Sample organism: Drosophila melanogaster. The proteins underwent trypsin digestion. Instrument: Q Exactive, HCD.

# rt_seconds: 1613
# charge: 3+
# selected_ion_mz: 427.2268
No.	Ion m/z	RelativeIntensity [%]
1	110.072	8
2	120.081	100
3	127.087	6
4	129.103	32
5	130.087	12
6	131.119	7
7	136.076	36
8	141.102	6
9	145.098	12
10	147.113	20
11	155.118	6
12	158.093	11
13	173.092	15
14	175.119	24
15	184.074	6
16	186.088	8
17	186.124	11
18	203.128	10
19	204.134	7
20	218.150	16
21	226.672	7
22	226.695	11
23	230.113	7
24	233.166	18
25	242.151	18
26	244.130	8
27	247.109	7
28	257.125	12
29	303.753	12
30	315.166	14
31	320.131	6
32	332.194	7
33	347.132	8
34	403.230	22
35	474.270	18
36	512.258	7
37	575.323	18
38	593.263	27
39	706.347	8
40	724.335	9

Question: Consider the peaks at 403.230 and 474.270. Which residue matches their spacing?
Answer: A residue mass of 71.037, that of alanine (A), matches the observed gap of 71.040.

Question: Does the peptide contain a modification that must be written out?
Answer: No, nothing to report.

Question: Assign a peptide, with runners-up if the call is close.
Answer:
1. IQYGGSVTAANAK, firm, 99%

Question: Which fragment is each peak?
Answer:
* 129.103 = y1-H2O
* 130.087 = y1-NH3
* 136.076 = immonium Y
* 147.113 = y1
* 218.150 = y2
* 242.151 = b2
* 244.130 = int GSV
* 257.125 = int AAN
* 315.166 = y3-NH3
* 332.194 = y3
* 403.230 = y4
* 474.270 = y5